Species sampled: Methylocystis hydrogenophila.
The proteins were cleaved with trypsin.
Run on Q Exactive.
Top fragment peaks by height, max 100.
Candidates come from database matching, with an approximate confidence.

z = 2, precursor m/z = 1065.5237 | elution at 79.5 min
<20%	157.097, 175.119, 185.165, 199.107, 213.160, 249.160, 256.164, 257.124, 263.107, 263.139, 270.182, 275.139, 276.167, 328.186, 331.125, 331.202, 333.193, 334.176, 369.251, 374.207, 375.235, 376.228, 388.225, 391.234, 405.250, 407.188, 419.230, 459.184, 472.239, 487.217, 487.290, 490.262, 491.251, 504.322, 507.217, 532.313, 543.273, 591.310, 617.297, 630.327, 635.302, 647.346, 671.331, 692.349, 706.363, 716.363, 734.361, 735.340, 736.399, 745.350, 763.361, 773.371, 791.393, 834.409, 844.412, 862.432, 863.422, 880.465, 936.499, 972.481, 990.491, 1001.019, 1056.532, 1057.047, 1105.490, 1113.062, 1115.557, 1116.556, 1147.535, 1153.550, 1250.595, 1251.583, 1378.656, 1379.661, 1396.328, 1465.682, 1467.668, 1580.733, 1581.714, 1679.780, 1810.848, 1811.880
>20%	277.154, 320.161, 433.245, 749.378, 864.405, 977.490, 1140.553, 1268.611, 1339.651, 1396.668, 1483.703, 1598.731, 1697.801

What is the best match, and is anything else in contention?
* GVYLVDSGAQYLDGTTDVTR (99%)

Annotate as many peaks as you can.
157.10 is b2; 175.12 is y1; 185.17 is internal LV-CO; 213.16 is internal LV; 249.16 is internal YL-CO; 257.12 is internal GAQ; 263.14 is internal VY; 276.17 is y2; 277.15 is internal YL; 320.16 is b3; 328.19 is internal LVD; 331.13 is internal DSGA; 375.24 is y3; 405.25 is a4; 433.25 is b4; 490.26 is y4; 491.25 is internal YLVD; 504.32 is a5; 532.31 is b5; 591.31 is y5; 647.35 is b6; 716.36 is b7-H2O; 749.38 is y7; 791.39 is b8; 844.41 is b9-H2O; 862.43 is b9; 864.41 is y8; 972.48 is b10-H2O; 977.49 is y9; 990.49 is b10; 1140.55 is y10; 1153.55 is b11; 1250.60 is y11-H2O; 1251.58 is y11-NH3; 1268.61 is y11; 1339.65 is y12; 1378.66 is y13-H2O; 1379.66 is y13-H2O 13C; 1396.67 is y13; 1465.68 is y14-H2O; 1483.70 is y14; 1581.71 is y15-NH3; 1598.73 is y15; 1679.78 is y16-H2O; 1697.80 is y16

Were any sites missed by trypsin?
Count: 0.

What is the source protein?
Aminopeptidase (LMG27198_09390, A0A9W6GRV4, Methylocystis echinoides), residues 403 to 422; the same sequence is also encoded elsewhere (other genes: 2).